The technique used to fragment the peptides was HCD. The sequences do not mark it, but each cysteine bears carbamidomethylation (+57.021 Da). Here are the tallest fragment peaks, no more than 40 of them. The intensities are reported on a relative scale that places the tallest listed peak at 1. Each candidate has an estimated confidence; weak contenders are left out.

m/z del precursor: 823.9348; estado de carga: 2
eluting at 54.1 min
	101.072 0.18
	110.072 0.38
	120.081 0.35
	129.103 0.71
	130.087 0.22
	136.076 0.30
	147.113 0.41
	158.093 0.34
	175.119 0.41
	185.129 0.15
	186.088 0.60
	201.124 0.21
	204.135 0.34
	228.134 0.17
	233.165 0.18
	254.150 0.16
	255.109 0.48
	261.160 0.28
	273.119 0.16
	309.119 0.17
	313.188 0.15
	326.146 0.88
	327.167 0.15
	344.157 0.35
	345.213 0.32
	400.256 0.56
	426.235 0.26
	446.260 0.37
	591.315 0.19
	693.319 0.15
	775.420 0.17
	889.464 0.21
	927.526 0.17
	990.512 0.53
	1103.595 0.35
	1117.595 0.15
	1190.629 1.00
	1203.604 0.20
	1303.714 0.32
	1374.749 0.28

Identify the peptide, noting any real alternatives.
NASAISLTNTLDTPTK (confident)

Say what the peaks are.
y(1)-H2O	129.10
y(1)-NH3	130.09
y(1)	147.11
a(2)	158.09
int. AI	185.13
b(2)	186.09
int. IS	201.12
b(3)-H2O	255.11
b(3)	273.12
b(4)-H2O	326.15
b(4)	344.16
y(3)	345.21
y(4)	446.26
y(7)	775.42
y(8)	889.46
y(9)	990.51
y(10)	1103.60
y(11)	1190.63
y(12)	1303.71
y(13)	1374.75

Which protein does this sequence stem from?
Hydroxysteroid dehydrogenase-like protein 2 (HSDL2, Q6YN16), residues 101 to 116.